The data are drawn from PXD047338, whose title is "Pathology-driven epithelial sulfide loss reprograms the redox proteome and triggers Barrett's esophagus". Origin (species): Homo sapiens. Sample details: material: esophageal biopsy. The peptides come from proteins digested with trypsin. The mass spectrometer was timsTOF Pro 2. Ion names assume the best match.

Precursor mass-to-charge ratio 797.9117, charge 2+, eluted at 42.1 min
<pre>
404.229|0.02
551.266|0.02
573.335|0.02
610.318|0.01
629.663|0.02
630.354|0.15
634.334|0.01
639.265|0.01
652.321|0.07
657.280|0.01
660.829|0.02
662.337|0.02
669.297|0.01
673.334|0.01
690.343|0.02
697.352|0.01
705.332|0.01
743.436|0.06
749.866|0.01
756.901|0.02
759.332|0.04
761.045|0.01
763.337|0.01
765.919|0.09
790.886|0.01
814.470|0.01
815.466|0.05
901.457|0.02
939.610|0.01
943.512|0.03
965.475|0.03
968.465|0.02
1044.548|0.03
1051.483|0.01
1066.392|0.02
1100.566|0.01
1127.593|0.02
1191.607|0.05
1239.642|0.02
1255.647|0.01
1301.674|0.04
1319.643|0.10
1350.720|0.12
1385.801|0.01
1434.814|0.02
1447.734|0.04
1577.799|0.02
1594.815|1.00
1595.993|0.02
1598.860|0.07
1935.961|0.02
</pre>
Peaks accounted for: {"y_5": 573.335, "y_6": 630.354, "y_7": 743.436, "y_8": 814.470, "y_9": 943.512, "y_10": 1044.548, "y_11": 1191.607, "y_12": 1319.643, "y_13": 1447.734, "b_3": 404.229, "b_4": 551.266, "b_5": 652.321, "b_8": 965.475, "y_11-CH4SO": 1127.593, "y_12-H2O": 1301.674, "b_6-H2O": 763.337, "parent-CH4SO++": 765.919, "parent": 1594.815}
Best match: FKQM(ox)TEAIGPSTIR, 0.99
Modified residues: oxidation on M4 | Theoretical neutral mass: 1593.8185 Da | Precursor error: -6.0 ppm | Share of listed intensity explained: 71% | Cleavages seen: 9 of 13 | From protein: Major vault protein (MVP, Q14764) | Protein positions: 795-808